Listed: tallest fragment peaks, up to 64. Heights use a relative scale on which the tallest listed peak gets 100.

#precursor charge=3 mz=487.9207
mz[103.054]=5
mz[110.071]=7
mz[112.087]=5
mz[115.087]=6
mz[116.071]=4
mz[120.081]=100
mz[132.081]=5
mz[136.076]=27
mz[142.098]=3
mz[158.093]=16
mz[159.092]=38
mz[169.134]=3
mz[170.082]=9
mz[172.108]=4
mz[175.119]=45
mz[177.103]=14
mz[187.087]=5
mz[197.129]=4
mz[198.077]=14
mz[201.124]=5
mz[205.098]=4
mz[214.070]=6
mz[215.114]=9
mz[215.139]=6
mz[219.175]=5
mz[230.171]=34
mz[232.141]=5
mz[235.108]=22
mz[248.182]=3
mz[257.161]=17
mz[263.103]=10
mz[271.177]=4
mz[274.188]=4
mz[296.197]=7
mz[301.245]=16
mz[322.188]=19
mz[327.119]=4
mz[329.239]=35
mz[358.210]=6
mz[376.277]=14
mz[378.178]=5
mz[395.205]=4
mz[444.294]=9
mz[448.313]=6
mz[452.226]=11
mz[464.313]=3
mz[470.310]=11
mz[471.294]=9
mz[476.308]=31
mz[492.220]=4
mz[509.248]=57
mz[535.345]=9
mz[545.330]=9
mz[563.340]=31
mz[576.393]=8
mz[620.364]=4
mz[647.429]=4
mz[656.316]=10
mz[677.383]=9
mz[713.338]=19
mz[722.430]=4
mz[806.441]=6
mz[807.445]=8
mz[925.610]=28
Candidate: (tmt)-VFSWGFGGYGR
Posterior probability: 99%
Precursor mass error: -0.1 ppm
Matched intensity: 68%
Protein's organism: Homo sapiens
Observed mass: 1460.740 Da
Residues whose order the peaks leave open: none
Peak annotations: 112.087: imm R-NH3; 120.081: imm F; 136.076: imm Y; 158.093: y(1)-NH3; 159.092: imm W; 175.119: y(1); 177.103: internal-GF-CO; 205.098: internal-GF; 215.114: y(2)-NH3; 230.171: tag ion; 232.141: y(2); 235.108: internal-FS; 301.245: a(1); 329.239: b(1); 378.178: y(3)-NH3; 395.205: y(3); 448.313: a(2); 452.226: y(4); 476.308: b(2); 492.220: y(5)-NH3; 509.248: y(5); 535.345: a(3); 545.330: b(3)-H2O; 563.340: b(3); 656.316: y(6); 713.338: y(7); 806.441: b(5)

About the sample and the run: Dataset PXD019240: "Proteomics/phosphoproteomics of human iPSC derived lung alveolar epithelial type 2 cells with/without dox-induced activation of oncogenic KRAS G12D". The sample comes from Homo sapiens. Conditions of this sample: strain: iPSC line with NKX2-1 GFP and SFTPC tdTomato reporters; material: iPSC-derived alveolar epithelial type 2 cells; genotype: doxycycline-inducible KRAS G12D in AAVS1; extract: whole proteome; tmt mix: doxycycline vs vehicle. enzyme=trypsin. The spectra were recorded on Q Exactive HF-X. Multiply charged fragments may be listed at their singly charged m/z, since the data were charge-deconvoluted.